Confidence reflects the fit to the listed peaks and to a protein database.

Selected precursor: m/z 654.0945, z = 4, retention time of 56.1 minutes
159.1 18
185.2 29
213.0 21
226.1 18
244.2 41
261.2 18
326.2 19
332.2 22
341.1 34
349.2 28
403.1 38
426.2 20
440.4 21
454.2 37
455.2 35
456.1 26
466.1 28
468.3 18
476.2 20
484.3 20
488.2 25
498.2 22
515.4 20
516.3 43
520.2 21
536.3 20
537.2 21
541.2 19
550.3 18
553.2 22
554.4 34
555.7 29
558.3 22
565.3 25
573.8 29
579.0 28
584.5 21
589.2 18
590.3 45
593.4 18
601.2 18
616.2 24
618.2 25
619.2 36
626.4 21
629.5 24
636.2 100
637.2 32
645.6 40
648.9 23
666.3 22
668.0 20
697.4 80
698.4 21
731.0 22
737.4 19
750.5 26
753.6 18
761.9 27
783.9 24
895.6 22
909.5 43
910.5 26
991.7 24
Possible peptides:
  ASEDIIKFSKFPAAQAPDPNEIPK - 90%
Mods: none
Chemical formula: C119H185N29O37
Precursor error: +0.1 ppm
Matched intensity: 28%
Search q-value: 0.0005
Organism: Mus musculus
Precursor neutral mass: 2612.349 Da
Ions assigned:
159.1 18 b2
185.2 29 n/a
213.0 21 n/a
226.1 18 n/a
244.2 41 y2
261.2 18 n/a
326.2 19 n/a
332.2 22 n/a
341.1 34 n/a
349.2 28 y6++
403.1 38 b4
426.2 20 n/a
440.4 21 n/a
454.2 37 n/a
455.2 35 n/a
456.1 26 n/a
466.1 28 n/a
468.3 18 y4-H2O
476.2 20 n/a
484.3 20 n/a
488.2 25 a5
498.2 22 b5-H2O
515.4 20 n/a
516.3 43 b5
520.2 21 n/a
536.3 20 n/a
537.2 21 n/a
541.2 19 n/a
550.3 18 n/a
553.2 22 n/a
554.4 34 n/a
555.7 29 n/a
558.3 22 n/a
565.3 25 n/a
573.8 29 n/a
579.0 28 n/a
584.5 21 n/a
589.2 18 n/a
590.3 45 y11++
593.4 18 n/a
601.2 18 n/a
616.2 24 n/a
618.2 25 n/a
619.2 36 n/a
626.4 21 n/a
629.5 24 n/a
636.2 100 n/a
637.2 32 n/a
645.6 40 n/a
648.9 23 n/a
666.3 22 n/a
668.0 20 n/a
697.4 80 y6
698.4 21 y6 isotope
731.0 22 n/a
737.4 19 n/a
750.5 26 n/a
753.6 18 b14++
761.9 27 n/a
783.9 24 n/a
895.6 22 n/a
909.5 43 y8
910.5 26 y8 isotope
991.7 24 b9

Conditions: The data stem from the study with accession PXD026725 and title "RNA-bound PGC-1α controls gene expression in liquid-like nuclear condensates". The sample was obtained from Mus musculus. Cleaved with trypsin. Fragment tolerance: 0.5 m/z.